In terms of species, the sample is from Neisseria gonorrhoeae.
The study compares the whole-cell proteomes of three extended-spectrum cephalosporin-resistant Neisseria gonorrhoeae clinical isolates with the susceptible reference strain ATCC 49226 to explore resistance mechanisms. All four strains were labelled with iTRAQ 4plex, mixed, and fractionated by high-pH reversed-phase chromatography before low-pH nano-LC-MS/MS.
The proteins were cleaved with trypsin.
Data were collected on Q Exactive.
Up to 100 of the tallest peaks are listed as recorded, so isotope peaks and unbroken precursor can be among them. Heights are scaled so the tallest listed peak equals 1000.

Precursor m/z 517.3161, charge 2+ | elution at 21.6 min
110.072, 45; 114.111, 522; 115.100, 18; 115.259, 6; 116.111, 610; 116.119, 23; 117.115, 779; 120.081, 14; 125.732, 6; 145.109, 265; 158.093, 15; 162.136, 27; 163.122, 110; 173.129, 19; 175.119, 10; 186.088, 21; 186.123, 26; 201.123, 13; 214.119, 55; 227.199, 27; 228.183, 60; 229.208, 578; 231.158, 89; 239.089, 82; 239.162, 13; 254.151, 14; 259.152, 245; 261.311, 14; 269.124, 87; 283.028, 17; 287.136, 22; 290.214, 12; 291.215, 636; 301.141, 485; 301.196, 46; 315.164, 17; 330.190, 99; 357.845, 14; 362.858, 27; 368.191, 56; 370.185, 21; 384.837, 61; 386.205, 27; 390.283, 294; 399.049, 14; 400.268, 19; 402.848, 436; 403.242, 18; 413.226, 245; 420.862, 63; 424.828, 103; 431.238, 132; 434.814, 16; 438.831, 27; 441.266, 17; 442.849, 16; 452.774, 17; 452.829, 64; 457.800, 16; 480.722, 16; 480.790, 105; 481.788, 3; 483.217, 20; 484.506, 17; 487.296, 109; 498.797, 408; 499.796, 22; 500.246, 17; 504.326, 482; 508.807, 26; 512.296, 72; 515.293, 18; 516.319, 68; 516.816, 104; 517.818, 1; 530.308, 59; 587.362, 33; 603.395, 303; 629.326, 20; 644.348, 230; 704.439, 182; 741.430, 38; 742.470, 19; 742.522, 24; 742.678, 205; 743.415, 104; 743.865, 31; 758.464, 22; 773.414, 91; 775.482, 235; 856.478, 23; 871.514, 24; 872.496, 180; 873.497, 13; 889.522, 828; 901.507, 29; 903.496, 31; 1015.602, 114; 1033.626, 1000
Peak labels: 291.215 y1, 390.283 y2, 504.326 y3, 603.395 y4, 704.439 y5, 775.482 y6, 259.152 b1, 330.190 b2, 431.238 b3, 530.308 b4, 644.348 b5, 743.415 b6, 487.296 y3-NH3, 413.226 b3-H2O, 512.296 b4-H2O, 231.158 a1, 403.242 a3, 508.807 precursor-NH3++, 1033.626 precursor, 315.164 int TVN, 386.205 int ATVN, 145.109 intact tag, 114.111 reporter, 116.111 reporter, 116.119 reporter, 117.115 reporter
Leading candidate: [+144.1021]-NATVNVK[+144.1021]
Estimated confidence: 99%
Mods: an iTRAQ 4-plex tag on the N-terminus and an iTRAQ 4-plex tag on K7
Molecular formula: C39[13C]6H80N12[15N]2O13
Theoretical neutral mass: 1032.6171 Da
Bond coverage: 6 of 6
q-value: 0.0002
Neutral mass: 1032.618 Da
Residues whose order the peaks leave open: none